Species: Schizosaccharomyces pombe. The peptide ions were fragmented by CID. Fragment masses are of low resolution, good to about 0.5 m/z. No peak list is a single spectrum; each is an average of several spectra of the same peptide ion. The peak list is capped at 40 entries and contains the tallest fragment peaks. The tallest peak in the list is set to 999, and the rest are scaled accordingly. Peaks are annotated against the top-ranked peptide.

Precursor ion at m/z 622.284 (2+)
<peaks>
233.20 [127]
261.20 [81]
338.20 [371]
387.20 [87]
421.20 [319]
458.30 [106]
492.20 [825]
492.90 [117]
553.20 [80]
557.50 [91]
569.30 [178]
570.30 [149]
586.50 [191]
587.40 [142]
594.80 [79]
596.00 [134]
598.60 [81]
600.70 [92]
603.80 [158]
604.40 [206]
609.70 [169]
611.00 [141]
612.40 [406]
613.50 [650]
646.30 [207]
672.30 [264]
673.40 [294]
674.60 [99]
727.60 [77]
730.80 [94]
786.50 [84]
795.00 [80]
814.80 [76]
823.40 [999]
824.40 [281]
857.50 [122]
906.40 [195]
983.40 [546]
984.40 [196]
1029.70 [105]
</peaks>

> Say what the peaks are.
233.20 a2+; 261.20 b2+; 338.20 y2+; 421.20 b3+; 492.20 y7++; 613.50 parent-H2O++; 823.40 y6+; 824.40 y6+ M+1; 906.40 b7+; 983.40 y7+; 984.40 y7+ M+1

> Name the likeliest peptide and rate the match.
FIC[Carbamidomethyl]PIC[Carbamidomethyl]DYR (firm, 99%)